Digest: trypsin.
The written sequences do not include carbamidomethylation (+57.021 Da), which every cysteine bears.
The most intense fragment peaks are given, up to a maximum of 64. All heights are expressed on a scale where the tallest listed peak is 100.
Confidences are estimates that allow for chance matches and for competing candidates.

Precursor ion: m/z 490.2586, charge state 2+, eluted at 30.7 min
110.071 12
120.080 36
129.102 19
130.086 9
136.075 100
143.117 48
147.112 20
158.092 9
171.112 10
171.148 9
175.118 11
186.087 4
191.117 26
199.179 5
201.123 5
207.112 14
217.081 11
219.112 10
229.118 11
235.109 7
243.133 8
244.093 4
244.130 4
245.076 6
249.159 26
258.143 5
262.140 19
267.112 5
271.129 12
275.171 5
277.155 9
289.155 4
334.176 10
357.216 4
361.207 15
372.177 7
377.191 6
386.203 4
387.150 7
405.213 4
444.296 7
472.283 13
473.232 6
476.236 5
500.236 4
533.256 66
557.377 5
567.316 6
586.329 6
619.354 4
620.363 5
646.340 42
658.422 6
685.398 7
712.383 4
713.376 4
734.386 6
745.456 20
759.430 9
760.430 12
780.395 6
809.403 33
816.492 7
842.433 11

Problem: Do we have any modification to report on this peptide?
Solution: No, none to report.

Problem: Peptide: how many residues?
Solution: Residues: 9.

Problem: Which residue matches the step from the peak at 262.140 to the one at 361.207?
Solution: Between the peaks lies a gap of 99.067, matching valine (V), for which the residue mass is 99.068.

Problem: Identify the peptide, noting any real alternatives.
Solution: GLYIGDVDK
Probability: 0.99

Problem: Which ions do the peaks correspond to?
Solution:
147.112 → y1
262.140 → y2
361.207 → y3
476.236 → y4
533.256 → y5
646.340 → y6
809.403 → y7
171.112 → b2
334.176 → b3
129.102 → y1-H2O
130.086 → y1-NH3
244.130 → y2-H2O
143.117 → a2
249.159 → internal-LY-CO
277.155 → internal-LY
387.150 → internal-GDVD
136.075 → immonium Y

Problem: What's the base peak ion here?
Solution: m/z 136.075 is immonium Y: the immonium ion of tyrosine.